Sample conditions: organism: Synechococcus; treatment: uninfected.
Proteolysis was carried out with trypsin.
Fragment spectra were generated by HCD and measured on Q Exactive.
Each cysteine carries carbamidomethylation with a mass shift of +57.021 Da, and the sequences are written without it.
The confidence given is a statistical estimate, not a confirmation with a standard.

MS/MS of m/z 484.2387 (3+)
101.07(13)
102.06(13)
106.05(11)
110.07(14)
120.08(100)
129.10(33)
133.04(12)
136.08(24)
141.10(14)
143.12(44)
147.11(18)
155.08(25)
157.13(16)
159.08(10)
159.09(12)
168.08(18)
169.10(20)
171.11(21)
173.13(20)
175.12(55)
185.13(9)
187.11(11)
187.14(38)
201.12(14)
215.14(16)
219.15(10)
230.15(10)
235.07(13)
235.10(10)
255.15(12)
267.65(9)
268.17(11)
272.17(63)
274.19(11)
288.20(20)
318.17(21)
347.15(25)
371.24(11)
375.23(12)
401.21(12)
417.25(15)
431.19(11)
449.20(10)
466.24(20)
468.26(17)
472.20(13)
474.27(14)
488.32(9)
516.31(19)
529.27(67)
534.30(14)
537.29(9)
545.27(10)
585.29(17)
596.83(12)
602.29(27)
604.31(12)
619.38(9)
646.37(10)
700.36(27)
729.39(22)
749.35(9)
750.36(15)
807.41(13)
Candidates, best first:
1. TLSM(+15.99)ICSIQEPR 99%
Share of listed intensity explained: 27% | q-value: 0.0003 | Order not fixed by the main ion series: T1-L2, S3-M4, I5-C6, S7-I8
Assigned peaks: Imm-Q = 101.07, Imm-E = 102.06, Imm-C(cam) = 133.04, y1 = 175.12, a2 = 187.14, b2 = 215.14, y2-NH3 = 255.15, y2 = 272.17, y3 = 401.21, b4 = 449.20, y4 = 529.27, y6 = 729.39